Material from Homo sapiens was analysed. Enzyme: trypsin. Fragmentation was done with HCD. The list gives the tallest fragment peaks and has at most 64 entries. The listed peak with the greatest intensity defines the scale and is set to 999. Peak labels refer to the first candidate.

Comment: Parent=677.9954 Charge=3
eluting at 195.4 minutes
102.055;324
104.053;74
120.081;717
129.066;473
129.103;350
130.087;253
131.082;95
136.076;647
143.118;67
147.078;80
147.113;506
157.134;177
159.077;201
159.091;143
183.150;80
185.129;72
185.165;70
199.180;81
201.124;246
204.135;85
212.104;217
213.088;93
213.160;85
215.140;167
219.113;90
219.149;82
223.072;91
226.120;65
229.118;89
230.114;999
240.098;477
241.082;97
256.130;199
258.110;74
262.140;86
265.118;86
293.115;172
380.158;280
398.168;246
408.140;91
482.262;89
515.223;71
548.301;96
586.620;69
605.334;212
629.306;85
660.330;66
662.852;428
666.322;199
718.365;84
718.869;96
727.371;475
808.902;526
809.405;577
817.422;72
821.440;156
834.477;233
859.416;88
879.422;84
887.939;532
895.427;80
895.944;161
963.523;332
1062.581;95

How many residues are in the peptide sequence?
Peptide length = 17 residues.

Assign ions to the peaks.
147.113  y1 +K
262.140  y2 +D
834.477  y7
963.523  y8 +E
482.262  y8++
1062.581  y9 +V
605.334  y10++ +F
662.852  y11++ +D
727.371  y12++ +E
808.902  y13++ +Y
859.416  y14++ +T
887.939  y15++ +G
258.110  b2 +EQ
129.103  y1-H2O
130.087  y1-NH3
718.365  y12-H2O++
718.869  y12-NH3++
879.422  y15-NH3++
240.098  b2-H2O
241.082  b2-NH3
398.168  b4-H2O
102.055  a1
230.114  a2
131.082  internal GT-CO
159.077  internal GT
201.124  internal VE-CO
229.118  internal VE
265.118  internal TY
293.115  internal YE
408.140  internal YED
120.081  immonium F
136.076  immonium Y
809.405  y13++ isotope

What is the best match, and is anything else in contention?
#1 EQGTYEDFVEGLRVFDK [99%]

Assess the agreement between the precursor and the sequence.
Compared with the calculated m/z (677.9935), the error amounts to +2.9 ppm.

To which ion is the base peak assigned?
Assignment for m/z 230.114: a2, i.e. the first 2 residues (EQ), charge 1+, minus CO.